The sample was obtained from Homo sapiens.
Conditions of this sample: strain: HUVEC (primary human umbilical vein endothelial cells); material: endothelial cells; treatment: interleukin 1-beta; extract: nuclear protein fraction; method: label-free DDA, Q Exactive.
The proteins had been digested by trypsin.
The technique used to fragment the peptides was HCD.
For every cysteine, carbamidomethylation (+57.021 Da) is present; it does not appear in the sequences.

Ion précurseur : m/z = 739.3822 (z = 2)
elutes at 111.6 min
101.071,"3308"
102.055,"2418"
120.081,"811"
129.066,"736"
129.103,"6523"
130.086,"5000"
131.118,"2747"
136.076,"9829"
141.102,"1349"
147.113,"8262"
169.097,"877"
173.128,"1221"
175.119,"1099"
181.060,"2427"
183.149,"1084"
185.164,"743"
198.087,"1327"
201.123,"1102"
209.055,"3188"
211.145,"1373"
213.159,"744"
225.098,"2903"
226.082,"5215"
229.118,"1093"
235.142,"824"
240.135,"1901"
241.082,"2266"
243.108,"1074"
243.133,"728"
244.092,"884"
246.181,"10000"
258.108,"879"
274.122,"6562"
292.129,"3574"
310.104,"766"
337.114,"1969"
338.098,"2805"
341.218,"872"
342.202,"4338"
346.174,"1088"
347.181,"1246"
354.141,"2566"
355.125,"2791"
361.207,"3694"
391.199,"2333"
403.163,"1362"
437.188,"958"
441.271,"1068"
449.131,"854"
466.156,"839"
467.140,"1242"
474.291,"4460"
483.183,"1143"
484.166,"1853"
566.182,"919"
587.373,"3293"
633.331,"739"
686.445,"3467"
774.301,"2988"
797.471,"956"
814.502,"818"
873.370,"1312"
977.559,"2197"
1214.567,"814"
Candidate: QNQ[Deamidated]EYQVLLDVK (strong) or QN[Deamidated]QEYQVLLDVK (very weak)
The peaks do not settle the modification site.
Formula: C65H104N16O23
Monoisotopic mass: 1476.7460 Da
Error: +2.6 ppm
Intensity explained: 69%
Stretches of unproven order: Q1-N2, Q3-E4
Assigned peaks for the leading candidate:
101.071: a1
102.055: Imm-E
129.103: y1-H2O
130.086: y1-NH3
136.076: Imm-Y
147.113: y1
185.164: internal VL-CO
201.123: internal LD-CO
213.159: internal VL
225.098: b2-H2O
226.082: b2-NH3
229.118: internal LD
243.108: b2
244.092: internal NQ[Deamidated]
246.181: y2
292.129: internal YQ
341.218: internal QVL
342.202: internal LLD
354.141: b3-H2O
355.125: b3-NH3
361.207: y3
391.199: internal YQV
441.271: internal VLLD
474.291: y4
483.183: b4-H2O
484.166: b4-NH3
587.373: y5
686.445: y6
774.301: b6-H2O
797.471: y7-NH3
814.502: y7
873.370: b7-H2O
977.559: y8
1214.567: b10-H2O